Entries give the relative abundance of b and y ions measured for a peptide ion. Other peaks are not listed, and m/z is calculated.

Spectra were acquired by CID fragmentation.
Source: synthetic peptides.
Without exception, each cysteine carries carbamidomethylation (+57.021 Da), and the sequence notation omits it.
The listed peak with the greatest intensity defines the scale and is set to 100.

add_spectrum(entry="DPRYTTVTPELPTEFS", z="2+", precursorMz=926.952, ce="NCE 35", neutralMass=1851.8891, peaks=[
    (369.1881,1,"b3"),
    (382.1609,1,"y3"),
    (483.2086,1,"y4"),
    (516.2615,1,"b9^2"),
    (532.2514,1,"b4"),
    (580.2613,43,"y5"),
    (633.2991,2,"b5"),
    (637.3248,1,"b11^2"),
    (685.8512,1,"b12^2"),
    (693.3454,11,"y6"),
    (734.3468,2,"b6"),
    (736.3750,1,"b13^2"),
    (822.3880,2,"y7"),
    (833.4152,79,"b7"),
    (869.4384,9,"y15^2"),
    (874.4305,24,"b15^2"),
    (919.4407,6,"y8"),
    (934.4629,10,"b8"),
    (1020.4884,100,"y9"),
    (1031.5156,1,"b9"),
    (1119.5569,3,"y10"),
    (1160.5582,8,"b10"),
    (1220.6045,3,"y11"),
    (1273.6423,42,"b11"),
    (1321.6522,1,"y12"),
    (1370.6951,1,"b12"),
    (1471.7427,1,"b13"),
    (1484.7156,1,"y13"),
    (1600.7853,1,"b14"),
    (1640.8167,1,"y14"),
    (1737.8694,1,"y15")
])

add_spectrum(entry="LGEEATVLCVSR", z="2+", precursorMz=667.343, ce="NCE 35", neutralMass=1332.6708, peaks=[
    (262.1510,11,"y2"),
    (300.1554,4,"b3"),
    (361.2194,11,"y3"),
    (367.2049,1,"y6^2"),
    (417.7287,1,"y7^2"),
    (429.1980,10,"b4"),
    (453.2473,1,"y8^2"),
    (500.2351,15,"b5"),
    (517.7686,1,"y9^2"),
    (521.2501,61,"y4"),
    (582.2899,4,"y10^2"),
    (634.3341,100,"y5"),
    (700.3512,25,"b7"),
    (733.4025,36,"y6"),
    (813.4352,23,"b8"),
    (834.4502,54,"y7"),
    (905.4873,24,"y8"),
    (973.4659,5,"b9"),
    (1034.5299,13,"y9"),
    (1072.5343,9,"b10"),
    (1159.5664,6,"b11"),
    (1163.5725,1,"y10"),
    (1220.5940,2,"y11")
])

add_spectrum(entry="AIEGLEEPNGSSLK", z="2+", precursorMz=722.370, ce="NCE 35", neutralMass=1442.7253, peaks=[
    (260.1969,2,"y2"),
    (314.1711,5,"b3"),
    (347.2289,4,"y3"),
    (351.6927,1,"y7^2"),
    (371.1925,11,"b4"),
    (416.2140,1,"y8^2"),
    (434.2609,5,"y4"),
    (484.2766,22,"b5"),
    (491.2824,5,"y5"),
    (565.7880,2,"y11^2"),
    (605.3253,3,"y6"),
    (613.3192,33,"b6"),
    (630.3093,60,"y12^2"),
    (686.8514,5,"y13^2"),
    (702.3781,100,"y7"),
    (742.3618,37,"b7"),
    (831.4207,65,"y8"),
    (839.4146,2,"b8"),
    (953.4575,4,"b9"),
    (960.4633,89,"y9"),
    (1010.4789,2,"b10"),
    (1073.5474,11,"y10"),
    (1097.5110,4,"b11"),
    (1130.5688,34,"y11"),
    (1184.5430,3,"b12"),
    (1259.6113,12,"y12"),
    (1297.6271,13,"b13")
])

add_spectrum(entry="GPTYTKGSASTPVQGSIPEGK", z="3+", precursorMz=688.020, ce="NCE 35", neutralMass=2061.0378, peaks=[
    (204.1343,3,"y2"),
    (215.6185,1,"y4^2"),
    (256.1292,1,"b3"),
    (272.1605,1,"y5^2"),
    (333.1768,2,"y3"),
    (344.1872,1,"y7^2"),
    (353.1819,1,"b7^2"),
    (408.2165,7,"y8^2"),
    (419.1925,1,"b4"),
    (430.2296,56,"y4"),
    (432.2165,3,"b9^2"),
    (475.7325,1,"b10^2"),
    (506.2771,100,"y10^2"),
    (520.2402,3,"b5"),
    (526.2563,13,"b11^2"),
    (543.3137,8,"y5"),
    (556.8010,12,"y11^2"),
    (574.7828,3,"b12^2"),
    (600.3170,4,"y12^2"),
    (624.3170,21,"b13^2"),
    (630.3457,14,"y6"),
    (635.8355,4,"y13^2"),
    (648.3351,3,"b6"),
    (679.3515,18,"y14^2"),
    (687.3672,1,"y7"),
    (705.3566,1,"b7"),
    (707.8622,3,"y15^2"),
    (716.8570,4,"b15^2"),
    (771.9097,2,"y16^2"),
    (792.3887,4,"b8"),
    (815.4258,25,"y8"),
    (816.9150,24,"b17^2"),
    (822.4336,5,"y17^2"),
    (863.4258,8,"b9"),
    (865.4414,1,"b18^2"),
    (903.9653,5,"y18^2"),
    (914.4942,7,"y9"),
    (929.9627,10,"b19^2"),
    (950.4578,8,"b10"),
    (954.4891,2,"y19^2"),
    (958.4734,2,"b20^2"),
    (1011.5469,33,"y10"),
    (1051.5055,43,"b11"),
    (1112.5946,2,"y11"),
    (1148.5582,1,"b12"),
    (1199.6266,1,"y12"),
    (1247.6266,4,"b13")
])

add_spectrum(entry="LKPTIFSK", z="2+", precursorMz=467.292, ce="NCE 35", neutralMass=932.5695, peaks=[
    (147.1128,1,"y1"),
    (220.6470,1,"b4^2"),
    (234.1448,1,"y2"),
    (242.1863,26,"b2"),
    (277.1891,1,"b5^2"),
    (298.1761,1,"y5^2"),
    (339.2391,1,"b3"),
    (346.7025,3,"y6^2"),
    (381.2133,1,"y3"),
    (394.2393,1,"b7^2"),
    (410.7500,3,"y7^2"),
    (440.2867,1,"b4"),
    (494.2973,1,"y4"),
    (553.3708,1,"b5"),
    (595.3450,1,"y5"),
    (692.3978,100,"y6"),
    (700.4392,1,"b6"),
    (787.4713,1,"b7"),
    (820.4927,1,"y7")
])

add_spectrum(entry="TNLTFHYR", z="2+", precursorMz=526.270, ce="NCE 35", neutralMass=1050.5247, peaks=[
    (175.1190,3,"y1"),
    (216.0979,39,"b2"),
    (311.6584,5,"y4^2"),
    (329.1819,13,"b3"),
    (338.1823,24,"y2"),
    (362.1823,3,"y5^2"),
    (418.7243,42,"y6^2"),
    (430.2296,8,"b4"),
    (439.2138,1,"b7^2"),
    (475.7458,56,"y7^2"),
    (577.2980,3,"b5"),
    (622.3096,62,"y4"),
    (714.3569,11,"b6"),
    (723.3573,100,"y5"),
    (836.4413,46,"y6"),
    (877.4203,6,"b7"),
    (950.4843,1,"y7")
])

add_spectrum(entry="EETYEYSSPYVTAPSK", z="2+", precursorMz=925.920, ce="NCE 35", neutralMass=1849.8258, peaks=[
    (331.1976,40,"y3"),
    (360.1401,2,"b3"),
    (402.2347,21,"y4"),
    (503.2824,40,"y5"),
    (523.2035,5,"b4"),
    (600.3008,1,"y11^2"),
    (602.3508,13,"y6"),
    (652.2460,17,"b5"),
    (664.8221,1,"y12^2"),
    (746.3538,5,"y13^2"),
    (765.4141,3,"y7"),
    (796.8776,53,"y14^2"),
    (815.3094,25,"b6"),
    (862.4669,100,"y8"),
    (902.3414,17,"b7"),
    (949.4989,64,"y9"),
    (989.3735,20,"b8"),
    (1036.5310,85,"y10"),
    (1086.4263,1,"b9"),
    (1199.5942,78,"y11"),
    (1249.4895,2,"b10"),
    (1328.6368,32,"y12"),
    (1348.5580,20,"b11"),
    (1449.6056,12,"b12"),
    (1491.7002,9,"y13"),
    (1520.6427,29,"b13"),
    (1592.7479,4,"y14"),
    (1617.6956,1,"b14"),
    (1704.7275,1,"b15")
])

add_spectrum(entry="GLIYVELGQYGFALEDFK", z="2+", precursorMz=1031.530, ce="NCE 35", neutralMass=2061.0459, peaks=[
    (294.1812,4,"y2"),
    (409.2082,13,"y3"),
    (447.2602,6,"b4"),
    (538.2507,28,"y4"),
    (545.2662,2,"y9^2"),
    (546.3286,12,"b5"),
    (609.2955,1,"y10^2"),
    (651.3348,26,"y5"),
    (675.3712,22,"b6"),
    (694.3483,3,"y12^2"),
    (722.3719,35,"y6"),
    (788.4553,46,"b7"),
    (808.4037,4,"y14^2"),
    (845.4767,22,"b8"),
    (869.4404,26,"y7"),
    (889.9354,20,"y15^2"),
    (926.4618,85,"y8"),
    (946.4775,6,"y16^2"),
    (973.5353,29,"b9"),
    (1089.5251,59,"y9"),
    (1136.5986,54,"b10"),
    (1193.6201,14,"b11"),
    (1217.5837,27,"y10"),
    (1274.6052,100,"y11"),
    (1340.6885,21,"b12"),
    (1387.6892,32,"y12"),
    (1411.7256,24,"b13"),
    (1516.7318,27,"y13"),
    (1524.8097,33,"b14"),
    (1615.8003,8,"y14"),
    (1653.8523,19,"b15"),
    (1768.8793,8,"b16"),
    (1778.8635,2,"y15"),
    (1915.9476,5,"b17")
])

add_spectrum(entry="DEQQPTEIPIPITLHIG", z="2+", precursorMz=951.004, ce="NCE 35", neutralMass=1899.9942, peaks=[
    (326.1823,6,"y3"),
    (373.1354,5,"b3"),
    (432.2711,1,"y8^2"),
    (439.2664,8,"y4"),
    (501.1940,11,"b4"),
    (537.3395,4,"y10^2"),
    (540.3140,10,"y5"),
    (598.2467,3,"b5"),
    (652.3846,7,"y12^2"),
    (653.3981,6,"y6"),
    (699.2944,6,"b6"),
    (750.4509,57,"y7"),
    (764.9403,11,"y14^2"),
    (828.3370,23,"b7"),
    (828.9696,22,"y15^2"),
    (856.9464,40,"b15^2"),
    (863.5349,20,"y8"),
    (893.4909,32,"y16^2"),
    (913.4883,100,"b16^2"),
    (941.4211,37,"b8"),
    (960.5877,39,"y9"),
    (1038.4739,3,"b9"),
    (1073.6718,24,"y10"),
    (1151.5579,32,"b10"),
    (1202.7144,7,"y11"),
    (1248.6107,2,"b11"),
    (1303.7620,4,"y12"),
    (1361.6947,8,"b12"),
    (1400.8148,40,"y13"),
    (1462.7424,1,"b13"),
    (1528.8734,4,"y14"),
    (1575.8264,2,"b14"),
    (1656.9319,1,"y15"),
    (1712.8854,1,"b15")
])

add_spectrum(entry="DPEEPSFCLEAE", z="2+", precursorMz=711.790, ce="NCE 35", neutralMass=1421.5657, peaks=[
    (213.0870,3,"b2"),
    (219.0975,18,"y2"),
    (342.1296,14,"b3"),
    (348.1401,12,"y3"),
    (461.2242,15,"y4"),
    (471.1722,81,"b4"),
    (568.2249,4,"b5"),
    (621.2549,62,"y5"),
    (655.2570,31,"b6"),
    (768.3232,15,"y6"),
    (802.3254,60,"b7"),
    (855.3553,4,"y7"),
    (952.4081,98,"y8"),
    (962.3560,28,"b8"),
    (1075.4401,43,"b9"),
    (1081.4507,8,"y9"),
    (1204.4827,100,"b10"),
    (1210.4933,1,"y10"),
    (1275.5198,55,"b11"),
    (1307.5460,1,"y11")
])

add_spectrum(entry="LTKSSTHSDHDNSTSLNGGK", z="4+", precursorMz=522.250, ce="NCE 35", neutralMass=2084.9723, peaks=[
    (172.1206,1,"b3^2"),
    (188.1030,1,"y4^2"),
    (204.1343,1,"y2"),
    (215.1390,7,"b2"),
    (244.6450,3,"y5^2"),
    (259.1526,1,"b5^2"),
    (261.1557,7,"y3"),
    (288.1610,7,"y6^2"),
    (309.6765,1,"b6^2"),
    (338.6848,7,"y7^2"),
    (343.2340,2,"b3"),
    (365.5124,4,"b10^3"),
    (375.1987,25,"y4"),
    (377.1793,3,"y11^3"),
    (378.2060,8,"b7^2"),
    (382.2009,1,"y8^2"),
    (403.8547,30,"b11^3"),
    (421.7220,5,"b8^2"),
    (430.2660,5,"b4"),
    (444.5323,4,"y13^3"),
    (470.8797,76,"b13^3"),
    (479.2354,12,"b9^2"),
    (488.2827,32,"y5"),
    (490.2186,24,"y14^3"),
    (496.7358,7,"y10^2"),
    (504.5622,55,"b14^3"),
    (517.2980,7,"b5"),
    (547.7649,19,"b10^2"),
    (565.2653,8,"y11^2"),
    (571.2676,3,"b16^3"),
    (575.3148,100,"y6"),
    (581.9225,13,"y17^3"),
    (605.2784,21,"b11^2"),
    (609.2819,3,"b17^3"),
    (622.7787,3,"y12^2"),
    (624.6208,80,"y18^3"),
    (628.2891,5,"b18^3"),
    (647.2962,7,"b19^3"),
    (662.2998,38,"b12^2"),
    (666.2947,24,"y13^2"),
    (676.3624,40,"y7"),
    (705.8159,22,"b13^2"),
    (734.8242,4,"y14^2"),
    (755.4046,1,"b7"),
    (756.3397,9,"b14^2"),
    (763.3945,21,"y8"),
    (785.3480,1,"y15^2"),
    (799.8557,12,"b15^2"),
    (842.4366,1,"b8"),
    (856.3977,3,"b16^2"),
    (877.4374,5,"y9"),
    (913.4192,1,"b17^2"),
    (957.4636,1,"b9"),
    (992.4644,1,"y10"),
    (1094.5225,1,"b10")
])

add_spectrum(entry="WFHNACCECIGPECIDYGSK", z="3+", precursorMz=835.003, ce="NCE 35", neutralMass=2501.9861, peaks=[
    (236.1106,1,"b3^2"),
    (285.1319,1,"y5^2"),
    (291.1663,4,"y3"),
    (293.1320,1,"b4^2"),
    (334.1550,1,"b2"),
    (454.2296,16,"y4"),
    (471.2139,3,"b3"),
    (486.2106,1,"y8^2"),
    (488.6813,2,"b7^2"),
    (534.7369,34,"y9^2"),
    (553.2026,4,"b8^2"),
    (563.2477,40,"y10^2"),
    (569.2566,13,"y5"),
    (585.2568,3,"b4"),
    (619.7897,12,"y11^2"),
    (633.2179,20,"b9^2"),
    (656.2939,3,"b5"),
    (682.3406,8,"y6"),
    (689.7599,27,"b10^2"),
    (699.8051,11,"y12^2"),
    (718.2706,21,"b11^2"),
    (764.3264,3,"y13^2"),
    (816.3246,8,"b6"),
    (842.3713,12,"y7"),
    (844.3417,1,"y14^2"),
    (911.3337,5,"b14^2"),
    (924.3570,4,"y15^2"),
    (959.8755,11,"y16^2"),
    (967.8757,8,"b15^2"),
    (971.4139,5,"y8"),
    (976.3552,4,"b7"),
    (1016.8970,3,"y17^2"),
    (1025.3892,21,"b16^2"),
    (1068.4667,48,"y9"),
    (1085.4265,2,"y18^2"),
    (1105.3978,6,"b8"),
    (1106.9208,9,"b17^2"),
    (1125.4882,100,"y10"),
    (1135.4315,1,"b18^2"),
    (1178.9475,3,"b19^2"),
    (1238.5721,8,"y11"),
    (1265.4285,6,"b9"),
    (1378.5126,17,"b10"),
    (1398.6028,3,"y12"),
    (1435.5341,11,"b11"),
    (1527.6454,1,"y13"),
    (1661.6294,1,"b13")
])